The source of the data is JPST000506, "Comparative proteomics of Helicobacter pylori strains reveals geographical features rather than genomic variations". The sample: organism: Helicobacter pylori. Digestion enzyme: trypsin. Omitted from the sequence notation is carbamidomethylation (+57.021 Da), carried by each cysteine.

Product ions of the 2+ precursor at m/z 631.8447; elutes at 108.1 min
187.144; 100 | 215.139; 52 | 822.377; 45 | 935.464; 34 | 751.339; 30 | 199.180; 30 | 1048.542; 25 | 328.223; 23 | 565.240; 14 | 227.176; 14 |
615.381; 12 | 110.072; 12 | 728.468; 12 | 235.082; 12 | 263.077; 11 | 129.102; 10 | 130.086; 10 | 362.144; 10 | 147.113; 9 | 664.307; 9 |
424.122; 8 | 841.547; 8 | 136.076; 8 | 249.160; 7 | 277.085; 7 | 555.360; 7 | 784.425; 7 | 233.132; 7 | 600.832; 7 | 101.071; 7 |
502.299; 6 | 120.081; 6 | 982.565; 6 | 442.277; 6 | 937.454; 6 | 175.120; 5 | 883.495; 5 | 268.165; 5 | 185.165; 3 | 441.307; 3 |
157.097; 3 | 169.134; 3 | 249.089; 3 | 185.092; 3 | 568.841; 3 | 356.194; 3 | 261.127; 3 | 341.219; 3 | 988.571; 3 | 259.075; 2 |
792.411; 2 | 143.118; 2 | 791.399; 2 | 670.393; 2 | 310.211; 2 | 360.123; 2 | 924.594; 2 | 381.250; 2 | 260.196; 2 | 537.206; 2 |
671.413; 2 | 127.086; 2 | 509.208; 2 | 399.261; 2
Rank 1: TIILASVCTER
Match confidence: 0.50
Also possible: TLILASVCTER - 0.50
I/L variants: identical fragment masses.
Labelled peaks for the leading candidate:
* 175.120 = y1
* 187.144 = a2
* 199.180 = internal II-CO
* 215.139 = b2
* 227.176 = internal II
* 310.211 = b3-H2O
* 328.223 = b3
* 441.307 = b4
* 565.240 = y4
* 664.307 = y5
* 751.339 = y6
* 822.377 = y7
* 935.464 = y8
* 1048.542 = y9
Apparently also in the isolation window: M[Oxidation]EM[Oxidation]IILNQIK [z=2] - y1 147.113, y2 260.196, b2 277.085, b3 424.122, y4 502.299, b4 537.206, y5 615.381, y6 728.468, y7 841.547